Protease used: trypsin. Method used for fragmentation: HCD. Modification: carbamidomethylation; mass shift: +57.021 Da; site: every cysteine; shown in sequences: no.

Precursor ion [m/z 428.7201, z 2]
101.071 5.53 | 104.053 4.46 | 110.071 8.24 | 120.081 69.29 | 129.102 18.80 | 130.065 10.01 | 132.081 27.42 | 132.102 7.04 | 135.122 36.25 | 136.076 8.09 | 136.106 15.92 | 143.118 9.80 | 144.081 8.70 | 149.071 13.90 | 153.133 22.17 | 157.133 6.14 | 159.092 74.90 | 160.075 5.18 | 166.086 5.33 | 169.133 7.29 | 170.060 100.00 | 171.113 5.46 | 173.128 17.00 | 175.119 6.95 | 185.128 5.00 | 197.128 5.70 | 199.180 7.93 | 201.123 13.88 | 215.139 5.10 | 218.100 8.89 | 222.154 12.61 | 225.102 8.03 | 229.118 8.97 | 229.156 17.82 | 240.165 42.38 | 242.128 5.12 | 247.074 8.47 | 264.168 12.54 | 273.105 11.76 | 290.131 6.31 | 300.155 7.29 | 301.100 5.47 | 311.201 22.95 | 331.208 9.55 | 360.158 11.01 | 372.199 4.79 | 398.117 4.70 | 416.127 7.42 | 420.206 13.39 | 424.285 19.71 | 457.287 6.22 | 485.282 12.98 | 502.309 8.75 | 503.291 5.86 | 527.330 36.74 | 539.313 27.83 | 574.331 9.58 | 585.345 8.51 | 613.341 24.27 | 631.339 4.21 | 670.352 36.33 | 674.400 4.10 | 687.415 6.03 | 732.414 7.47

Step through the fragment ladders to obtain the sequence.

The neutral mass calculated from the precursor m/z 428.7201 and charge 2+ is 855.426 Da.

y series, C-terminal end first, starting from the mass of water plus a proton (19.018):
y1 153.133: +134.115 = K(+6.02)
y2 240.165: +87.032 = S
y3 311.201: +71.036 = A
y4 424.285: +113.084 = L/I
y5 539.313: +115.028 = D
y6 670.352: +131.039 = M
Difference between MH+ and the last y ion: 186.08 = W

Result: WMDLASK[Label:13C(6)], 855.426 Da (calculated). Caveat: nothing in these steps tells L from I.

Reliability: 99%
Peak annotations: imm M = 104.053, y1-H2O = 135.122, y1-NH3 = 136.106, y1 = 153.133, imm W = 159.092, y2-H2O = 222.154, y2 = 240.165, a2 = 290.131, DLA internal = 300.155, y3 = 311.201, MDL internal = 360.158, prec-NH3²⁺ = 420.206, y4 = 424.285, y5 = 539.313, y6 = 670.352